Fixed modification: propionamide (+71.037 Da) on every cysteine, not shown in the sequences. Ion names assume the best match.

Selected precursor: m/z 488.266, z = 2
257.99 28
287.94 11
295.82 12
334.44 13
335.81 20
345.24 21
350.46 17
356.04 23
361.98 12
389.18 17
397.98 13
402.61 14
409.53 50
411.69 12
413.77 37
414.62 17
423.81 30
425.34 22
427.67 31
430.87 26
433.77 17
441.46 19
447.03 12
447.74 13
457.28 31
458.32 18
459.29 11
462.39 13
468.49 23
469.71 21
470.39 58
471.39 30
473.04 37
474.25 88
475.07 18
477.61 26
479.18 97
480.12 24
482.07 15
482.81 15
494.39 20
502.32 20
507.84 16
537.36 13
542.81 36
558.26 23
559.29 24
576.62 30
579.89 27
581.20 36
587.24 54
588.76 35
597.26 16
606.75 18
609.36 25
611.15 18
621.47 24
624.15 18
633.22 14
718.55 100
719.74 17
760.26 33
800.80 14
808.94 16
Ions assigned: 257.99 is b3; 345.24 is y3; 389.18 is b4; 409.53 is y7++; 474.25 is y4; 475.07 is y4 iso1; 479.18 is precursor-H2O++; 502.32 is b5; 587.24 is y5; 718.55 is y6; 719.74 is y6 iso1
Putative IDs: {"TGVMIEGIR": "99%"}
Modifications: none
Molecular formula: C41H74N12O13S
Share of listed intensity explained: 31%
Backbone bonds with an ion: 5 of 8
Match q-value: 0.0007
Protein match: Leucine--tRNA ligase (leuS, A0A4P9C6Z3)
Protein positions: 303-311
Organism: Eubacterium maltosivorans
Measured neutral mass: 974.517 Da
Residues the ladder does not order: T1-G2, G7-R9

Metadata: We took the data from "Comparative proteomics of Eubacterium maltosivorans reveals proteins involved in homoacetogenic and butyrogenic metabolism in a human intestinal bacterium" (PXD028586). Sample organism: Eubacterium maltosivorans. Recorded for this sample: material: cells; time: late exponential phase. Enzyme used for proteolysis: trypsin. Which instrument and fragmentation? LTQ Orbitrap and CID. Fragment tolerance: 0.5 m/z.